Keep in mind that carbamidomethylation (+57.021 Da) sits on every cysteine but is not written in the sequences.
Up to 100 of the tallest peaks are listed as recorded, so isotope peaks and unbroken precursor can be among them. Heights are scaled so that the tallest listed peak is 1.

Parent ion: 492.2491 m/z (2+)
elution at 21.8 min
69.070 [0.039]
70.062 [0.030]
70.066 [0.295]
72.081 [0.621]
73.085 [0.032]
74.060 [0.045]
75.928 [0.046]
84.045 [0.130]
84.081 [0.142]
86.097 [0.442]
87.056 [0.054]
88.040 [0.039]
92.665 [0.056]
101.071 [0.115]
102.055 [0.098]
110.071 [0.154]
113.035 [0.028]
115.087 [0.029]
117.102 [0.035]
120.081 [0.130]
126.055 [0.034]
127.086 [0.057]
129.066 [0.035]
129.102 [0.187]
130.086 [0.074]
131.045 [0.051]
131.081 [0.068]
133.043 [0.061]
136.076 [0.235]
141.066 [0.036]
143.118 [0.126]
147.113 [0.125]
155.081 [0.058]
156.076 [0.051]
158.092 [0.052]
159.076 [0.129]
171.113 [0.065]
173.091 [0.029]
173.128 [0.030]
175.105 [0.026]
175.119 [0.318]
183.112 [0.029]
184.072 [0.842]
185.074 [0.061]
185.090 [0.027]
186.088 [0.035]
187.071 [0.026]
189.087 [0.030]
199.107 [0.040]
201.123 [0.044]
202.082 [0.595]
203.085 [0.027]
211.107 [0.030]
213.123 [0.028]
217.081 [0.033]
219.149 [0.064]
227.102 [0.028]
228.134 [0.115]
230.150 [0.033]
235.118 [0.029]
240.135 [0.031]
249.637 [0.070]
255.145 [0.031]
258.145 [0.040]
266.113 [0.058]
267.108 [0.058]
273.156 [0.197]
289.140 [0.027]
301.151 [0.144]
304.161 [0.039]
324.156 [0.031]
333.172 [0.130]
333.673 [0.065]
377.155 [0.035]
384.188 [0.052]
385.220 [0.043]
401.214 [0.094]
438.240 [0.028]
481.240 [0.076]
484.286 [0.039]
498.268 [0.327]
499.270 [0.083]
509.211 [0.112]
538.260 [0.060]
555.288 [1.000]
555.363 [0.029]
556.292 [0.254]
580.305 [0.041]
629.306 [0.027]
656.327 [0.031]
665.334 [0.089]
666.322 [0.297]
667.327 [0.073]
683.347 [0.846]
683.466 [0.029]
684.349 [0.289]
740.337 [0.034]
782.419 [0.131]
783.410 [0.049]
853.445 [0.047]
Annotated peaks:
175.119: y1 +R
304.161: y2 +E
401.214: y3 +P
498.268: y4 +P
249.637: y4++
555.288: y5 +G
683.347: y6 +Q
782.419: y7 +V
853.445: y8 +A
131.045: b1 +(carb)-S
202.082: b2 +A
301.151: b3 +V
158.092: y1-NH3
384.188: y3-NH3
481.240: y4-NH3
538.260: y5-NH3
665.334: y6-H2O
666.322: y6-NH3
333.172: y6-H2O++
184.072: b2-H2O
273.156: a3
127.086: int GP-CO
143.118: int AV-CO
155.081: int GP
171.113: int AV
186.088: int QG
199.107: int PE-CO
227.102: int PE
228.134: int VQ
324.156: int PPE
70.066: Imm-P
72.081: Imm-V
84.045: Imm-E-H2O
101.071: Imm-Q
102.055: Imm-E
73.085: Imm-V M+1
185.074: b2-H2O M+1
203.085: b2 M+1
333.673: y6-H2O++ M+1
499.270: y4 M+1
556.292: y5 M+1
667.327: y6-NH3 M+1
684.349: y6 M+1
ID: (carb)-SAVQGPPER
Estimated probability: 90%
Not ruled out: n/a
Formula: C40H66N14O15; Calculated mass: 982.4832 Da; Matched intensity: 70%; Backbone bonds with an ion: 8 of 8; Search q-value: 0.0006

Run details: The sample material stems from Homo sapiens. The sample was digested using trypsin. The mass spectrometer used was Q Exactive, with HCD as the fragmentation method.